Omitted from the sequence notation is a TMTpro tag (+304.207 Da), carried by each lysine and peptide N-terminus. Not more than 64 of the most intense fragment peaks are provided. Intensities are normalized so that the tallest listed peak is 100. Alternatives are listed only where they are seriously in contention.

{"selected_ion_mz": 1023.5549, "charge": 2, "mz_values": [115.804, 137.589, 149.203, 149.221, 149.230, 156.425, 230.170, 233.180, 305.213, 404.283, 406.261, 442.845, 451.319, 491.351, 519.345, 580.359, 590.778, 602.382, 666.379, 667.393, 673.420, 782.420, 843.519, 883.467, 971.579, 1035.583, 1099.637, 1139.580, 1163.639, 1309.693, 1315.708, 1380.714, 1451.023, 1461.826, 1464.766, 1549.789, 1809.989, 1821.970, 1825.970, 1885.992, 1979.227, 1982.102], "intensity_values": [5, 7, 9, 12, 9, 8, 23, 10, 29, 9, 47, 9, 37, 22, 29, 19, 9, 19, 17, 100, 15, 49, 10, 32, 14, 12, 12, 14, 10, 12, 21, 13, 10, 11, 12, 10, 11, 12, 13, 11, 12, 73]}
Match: TIM(ox)AGLQQTN(deam)SEK
Estimated confidence: confident
Mods: oxidation on M3 and deamidation on N10
Calculated mass: 2045.0960 Da
Share of listed intensity explained: 65%
Backbone bonds with an ion: 11 of 12
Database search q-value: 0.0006
Order not shown by the fragments: G5-L6
Ions assigned:
y1 +K	451.319
y2 +E	580.359
y3 +S	667.393
y4 +N(deam)	782.420
y5 +T	883.467
y7 +QQ	1139.580
y9 +GL	1309.693
y10 +A	1380.714
b1 +T	406.261
b2 +I	519.345
b3 +M(ox)	666.379
b7	1035.583
b8 +Q	1163.639
b3-CH4SO	602.382
b4-CH4SO	673.420
b6-CH4SO	843.519
b7-CH4SO	971.579
b8-CH4SO	1099.637
b10-CH4SO	1315.708
a2	491.351
cleaved tag	305.213

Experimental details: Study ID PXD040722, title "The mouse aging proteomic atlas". Origin (species): Mus musculus. Recorded for this sample: strain: C57BL/6J; genotype: wild type; mixed in run: ages 6, 15, 24 and 30 months. Digest: trypsin. The peptides were measured on Orbitrap Fusion Lumos.